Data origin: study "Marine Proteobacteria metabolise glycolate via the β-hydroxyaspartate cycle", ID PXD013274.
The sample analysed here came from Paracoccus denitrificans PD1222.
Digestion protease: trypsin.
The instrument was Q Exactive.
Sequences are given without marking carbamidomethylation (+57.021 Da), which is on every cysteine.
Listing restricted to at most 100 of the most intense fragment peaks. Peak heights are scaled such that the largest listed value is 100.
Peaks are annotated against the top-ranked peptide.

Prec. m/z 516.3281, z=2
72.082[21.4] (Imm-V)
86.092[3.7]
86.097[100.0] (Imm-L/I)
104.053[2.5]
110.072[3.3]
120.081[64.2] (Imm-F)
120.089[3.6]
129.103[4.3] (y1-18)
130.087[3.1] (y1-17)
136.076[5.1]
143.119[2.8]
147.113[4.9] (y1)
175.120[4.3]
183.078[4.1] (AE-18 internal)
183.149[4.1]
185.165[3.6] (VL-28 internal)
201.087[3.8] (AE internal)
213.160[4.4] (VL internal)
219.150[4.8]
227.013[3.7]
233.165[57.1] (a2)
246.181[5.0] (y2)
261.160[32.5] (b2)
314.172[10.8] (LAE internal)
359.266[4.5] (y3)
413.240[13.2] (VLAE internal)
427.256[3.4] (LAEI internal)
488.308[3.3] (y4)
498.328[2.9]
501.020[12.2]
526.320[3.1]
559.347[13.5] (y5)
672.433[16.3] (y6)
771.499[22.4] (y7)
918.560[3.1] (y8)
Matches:
  LFVLAEIVK - secure
Molecular formula: C51H86N10O12
Calculated mass: 1030.6427 Da
Precursor mass error: -1.0 ppm
Share of listed intensity explained: 88%
Bonds covered: 8 of 8
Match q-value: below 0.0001
Protein match: Uncharacterized arylsulfate sulfotransferase-like protein (Pden_1906, A1B3A7)
Protein positions: 80-88
Neutral mass: 1030.642 Da
Stretches of unproven order: none